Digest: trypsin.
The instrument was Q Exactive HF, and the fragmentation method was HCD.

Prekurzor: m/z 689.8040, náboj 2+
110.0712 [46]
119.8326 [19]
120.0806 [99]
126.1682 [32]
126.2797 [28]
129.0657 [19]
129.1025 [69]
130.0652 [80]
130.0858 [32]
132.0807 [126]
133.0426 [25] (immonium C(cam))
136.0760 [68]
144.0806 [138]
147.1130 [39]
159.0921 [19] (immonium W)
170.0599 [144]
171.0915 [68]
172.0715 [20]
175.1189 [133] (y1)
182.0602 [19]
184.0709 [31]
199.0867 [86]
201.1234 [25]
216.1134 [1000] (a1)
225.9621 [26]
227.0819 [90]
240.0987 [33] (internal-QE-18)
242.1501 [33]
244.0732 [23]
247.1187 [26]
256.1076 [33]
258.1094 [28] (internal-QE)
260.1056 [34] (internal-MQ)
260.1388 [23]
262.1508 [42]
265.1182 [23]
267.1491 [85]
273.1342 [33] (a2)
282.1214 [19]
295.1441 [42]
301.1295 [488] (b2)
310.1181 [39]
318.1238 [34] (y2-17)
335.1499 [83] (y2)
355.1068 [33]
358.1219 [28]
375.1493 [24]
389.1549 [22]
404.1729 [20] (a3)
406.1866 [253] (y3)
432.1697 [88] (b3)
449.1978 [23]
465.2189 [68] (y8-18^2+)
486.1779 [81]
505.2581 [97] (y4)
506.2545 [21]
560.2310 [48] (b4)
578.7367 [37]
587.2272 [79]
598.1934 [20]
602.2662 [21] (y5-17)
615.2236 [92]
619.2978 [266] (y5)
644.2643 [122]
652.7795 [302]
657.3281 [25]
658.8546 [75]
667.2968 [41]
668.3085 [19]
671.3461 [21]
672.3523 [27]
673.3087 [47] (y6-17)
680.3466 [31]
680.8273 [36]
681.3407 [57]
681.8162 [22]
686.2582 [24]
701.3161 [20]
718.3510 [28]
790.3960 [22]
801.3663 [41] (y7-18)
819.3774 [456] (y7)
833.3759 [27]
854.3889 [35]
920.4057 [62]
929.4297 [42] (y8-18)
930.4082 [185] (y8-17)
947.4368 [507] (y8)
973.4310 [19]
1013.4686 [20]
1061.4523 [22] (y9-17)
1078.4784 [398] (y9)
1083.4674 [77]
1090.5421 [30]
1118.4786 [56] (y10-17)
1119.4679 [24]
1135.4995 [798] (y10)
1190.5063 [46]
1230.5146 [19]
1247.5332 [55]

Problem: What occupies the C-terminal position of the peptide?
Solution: R (arginine).

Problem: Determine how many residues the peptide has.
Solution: Peptide length = 11 residues.

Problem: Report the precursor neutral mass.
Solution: Multiplying (m/z − 1.00728) by 2 gives a neutral mass of 1377.593 Da.

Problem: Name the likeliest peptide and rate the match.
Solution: [Carbamidomethyl]-WGMQEANVAC[Carbamidomethyl]R 90%